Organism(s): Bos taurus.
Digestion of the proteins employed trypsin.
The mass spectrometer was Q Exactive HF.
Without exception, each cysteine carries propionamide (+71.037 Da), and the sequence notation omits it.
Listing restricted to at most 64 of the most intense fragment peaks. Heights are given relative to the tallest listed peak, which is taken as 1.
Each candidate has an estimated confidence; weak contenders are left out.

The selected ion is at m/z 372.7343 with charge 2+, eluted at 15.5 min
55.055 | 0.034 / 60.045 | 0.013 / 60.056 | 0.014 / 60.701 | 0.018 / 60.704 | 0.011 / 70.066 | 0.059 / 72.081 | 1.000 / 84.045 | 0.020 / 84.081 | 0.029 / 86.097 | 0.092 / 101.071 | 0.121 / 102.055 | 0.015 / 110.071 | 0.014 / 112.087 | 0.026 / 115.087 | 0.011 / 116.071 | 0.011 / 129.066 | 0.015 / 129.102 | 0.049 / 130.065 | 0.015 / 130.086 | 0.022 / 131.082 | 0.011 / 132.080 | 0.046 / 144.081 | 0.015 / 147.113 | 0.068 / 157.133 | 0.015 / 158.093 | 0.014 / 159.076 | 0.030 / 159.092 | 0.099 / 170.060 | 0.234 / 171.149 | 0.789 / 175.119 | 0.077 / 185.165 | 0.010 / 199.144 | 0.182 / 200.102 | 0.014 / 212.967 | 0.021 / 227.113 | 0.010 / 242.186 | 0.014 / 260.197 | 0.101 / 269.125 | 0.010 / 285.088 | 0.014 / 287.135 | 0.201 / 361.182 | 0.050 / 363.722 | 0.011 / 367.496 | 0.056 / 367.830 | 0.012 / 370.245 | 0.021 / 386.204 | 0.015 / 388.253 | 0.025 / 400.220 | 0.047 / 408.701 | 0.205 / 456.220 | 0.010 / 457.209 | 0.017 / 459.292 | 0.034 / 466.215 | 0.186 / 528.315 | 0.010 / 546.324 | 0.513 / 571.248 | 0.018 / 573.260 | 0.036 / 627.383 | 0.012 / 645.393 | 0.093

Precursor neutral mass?
Taking the proton mass 1.00728 off the m/z and then multiplying by 2 gives 743.454 Da.

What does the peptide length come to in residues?
Length: 7 residues.

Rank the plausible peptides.
VVSAQIK (very strong)

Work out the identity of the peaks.
60.045 imm. S, 72.081 imm. V, 84.045 imm. Q-17, 84.081 imm. K-17, 86.097 imm. L/I, 101.071 imm. Q, 129.102 y1-18, 130.086 y1-17, 131.082 internal SA-28, 147.113 y1, 159.076 internal SA, 171.149 a2, 199.144 b2, 200.102 internal AQ, 242.186 y2-18, 260.197 y2, 269.125 internal SAQ-18, 287.135 internal SAQ, 370.245 y3-18, 386.204 internal VSAQ, 388.253 y3, 400.220 internal SAQI, 459.292 y4, 528.315 y5-18, 546.324 y5, 627.383 y6-18, 645.393 y6

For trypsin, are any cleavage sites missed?
None were missed.

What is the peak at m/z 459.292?
Assignment for m/z 459.292: y4, i.e. the last 4 residues (AQIK), charge 1+.

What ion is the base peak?
Identity of m/z 72.081: imm. V - the immonium ion of valine.